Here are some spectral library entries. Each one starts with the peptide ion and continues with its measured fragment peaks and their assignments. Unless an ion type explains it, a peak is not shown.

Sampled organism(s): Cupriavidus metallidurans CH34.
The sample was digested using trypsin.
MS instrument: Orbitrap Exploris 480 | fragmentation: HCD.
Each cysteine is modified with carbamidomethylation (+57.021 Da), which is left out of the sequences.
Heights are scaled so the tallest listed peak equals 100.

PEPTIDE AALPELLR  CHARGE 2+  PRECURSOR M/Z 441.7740
115.087 15 a2
125.071 14 b2-H2O
143.082 24 b2
175.119 25 y1
314.197 27 y5++
401.289 17 y3
530.327 16 y4
627.382 100 y5
Estimated probability: 98%

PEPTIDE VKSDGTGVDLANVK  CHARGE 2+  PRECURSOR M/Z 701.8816
147.113 48 y1
228.170 53 b2
246.178 23 y2
544.345 44 y5
643.333 20 y13-H2O++
652.351 31 y13++
652.849 38 y13++ 13C
973.542 30 y10
1088.557 41 y11
1175.586 100 y12
Estimated probability: 99%

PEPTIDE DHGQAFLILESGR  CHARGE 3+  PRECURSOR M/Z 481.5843
158.093 14 y1-NH3
175.119 29 y1
199.180 15 int. LI-CO
227.177 12 int. LI
253.092 18 b2
310.114 10 b3
319.173 41 y3
430.199 10 y4-H2O
438.171 23 b4
448.216 56 y4
509.206 57 b5
561.298 100 y5
656.281 48 b6
674.385 38 y6
769.362 28 b7
787.478 11 y7
Estimated probability: 99%

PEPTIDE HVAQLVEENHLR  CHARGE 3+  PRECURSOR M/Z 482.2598
158.093 12 y1-NH3
175.119 100 y1
209.139 62 a2
237.134 47 b2
288.202 21 y2
290.159 16 b3-H2O
299.173 11 int. VAQ
308.172 13 b3
313.187 12 int. AQL
408.233 14 y3-NH3
425.260 23 y3
436.230 75 b4
521.320 18 a5
539.304 25 y4
549.314 56 b5
668.349 34 y5
779.384 17 y6-H2O
780.364 21 y6-NH3
797.390 63 y6
896.457 25 y7
1009.548 14 y8
Estimated probability: 99%

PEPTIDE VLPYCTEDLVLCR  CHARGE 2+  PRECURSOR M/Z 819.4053
175.119 21 y1
185.165 34 a2
213.159 18 b2
233.128 95 int. PY-CO
261.124 48 int. PY
310.212 5 b3
318.123 6 y2-NH3
324.101 5 int. YC
335.150 12 y2
421.154 24 int. PYC
448.233 22 y3
547.301 14 y4
574.264 4 y9-H2O++
651.240 5 int. PYCTE
660.386 38 y5
713.332 24 y11++
775.414 33 y6
904.454 31 y7
1005.502 80 y8
1165.532 100 y9
1328.592 56 y10
1425.646 53 y11
Estimated probability: 99%